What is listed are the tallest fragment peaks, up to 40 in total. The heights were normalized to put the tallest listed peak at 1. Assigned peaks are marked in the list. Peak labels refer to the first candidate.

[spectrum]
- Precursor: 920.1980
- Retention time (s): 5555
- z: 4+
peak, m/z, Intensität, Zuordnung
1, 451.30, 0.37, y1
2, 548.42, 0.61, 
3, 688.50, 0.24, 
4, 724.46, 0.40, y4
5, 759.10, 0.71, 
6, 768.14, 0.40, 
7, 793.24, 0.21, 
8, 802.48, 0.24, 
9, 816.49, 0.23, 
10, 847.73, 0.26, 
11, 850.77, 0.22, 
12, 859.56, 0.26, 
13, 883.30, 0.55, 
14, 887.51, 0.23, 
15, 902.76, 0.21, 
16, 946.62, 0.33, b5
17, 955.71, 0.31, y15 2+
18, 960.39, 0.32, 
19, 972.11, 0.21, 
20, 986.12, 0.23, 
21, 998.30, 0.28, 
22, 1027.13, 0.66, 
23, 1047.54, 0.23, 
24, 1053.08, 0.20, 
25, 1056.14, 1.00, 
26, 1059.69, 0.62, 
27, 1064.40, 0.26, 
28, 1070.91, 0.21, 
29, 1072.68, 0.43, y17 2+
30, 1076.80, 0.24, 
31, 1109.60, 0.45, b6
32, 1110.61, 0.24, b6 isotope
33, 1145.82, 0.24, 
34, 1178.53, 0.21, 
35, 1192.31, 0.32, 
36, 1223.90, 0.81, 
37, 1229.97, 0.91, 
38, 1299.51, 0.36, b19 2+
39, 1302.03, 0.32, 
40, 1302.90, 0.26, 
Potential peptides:
1. (tmtpro)-YTTFEYPNTISFSC(cam)NTGFYLN(deam)GADSAK(tmtpro) [50%]
Measured neutral mass: 3676.763 Da

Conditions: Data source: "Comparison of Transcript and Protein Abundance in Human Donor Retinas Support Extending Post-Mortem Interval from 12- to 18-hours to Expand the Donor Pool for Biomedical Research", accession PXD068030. The material is from Homo sapiens. The sample: material: retina (macular punch inferior to fovea); mixed in multiplex: post-mortem interval 12 h and 18 h, 7 donors; fraction: high pH fraction 30% acetonitrile. Peptides were generated by digestion with trypsin. Fragmentation by CID; spectra measured on Orbitrap Eclipse. The fragment scans are low resolution (about ±0.5 m/z).